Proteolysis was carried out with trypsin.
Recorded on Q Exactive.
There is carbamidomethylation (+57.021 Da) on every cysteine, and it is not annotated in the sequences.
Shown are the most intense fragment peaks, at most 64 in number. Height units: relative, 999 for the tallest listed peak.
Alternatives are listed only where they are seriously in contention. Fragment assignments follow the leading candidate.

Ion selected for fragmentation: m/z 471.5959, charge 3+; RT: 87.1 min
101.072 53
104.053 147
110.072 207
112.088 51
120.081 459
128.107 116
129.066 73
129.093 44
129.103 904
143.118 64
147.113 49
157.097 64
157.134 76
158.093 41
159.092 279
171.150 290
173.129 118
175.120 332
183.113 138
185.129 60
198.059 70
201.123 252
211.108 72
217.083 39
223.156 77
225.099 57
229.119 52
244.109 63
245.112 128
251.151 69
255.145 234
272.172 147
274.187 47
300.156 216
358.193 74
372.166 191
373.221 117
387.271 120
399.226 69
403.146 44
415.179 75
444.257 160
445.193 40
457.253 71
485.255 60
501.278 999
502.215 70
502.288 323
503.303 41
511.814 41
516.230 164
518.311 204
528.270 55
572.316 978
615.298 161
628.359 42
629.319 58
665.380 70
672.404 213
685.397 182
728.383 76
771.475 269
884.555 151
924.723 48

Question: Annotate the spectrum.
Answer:
112.088  Imm-R-17
158.093  y1-17
173.129  a2
175.120  y1
183.113  b2-18
201.123  b2
255.145  y2-17
272.172  y2
300.156  int IDA
373.221  y3
415.179  int DIDA
444.257  y4
445.193  int TDID
501.278  y5
572.316  y6
615.298  b6
685.397  y7
728.383  b7

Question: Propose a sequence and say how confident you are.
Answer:
#1 VTDIDALIAGATPR 0.99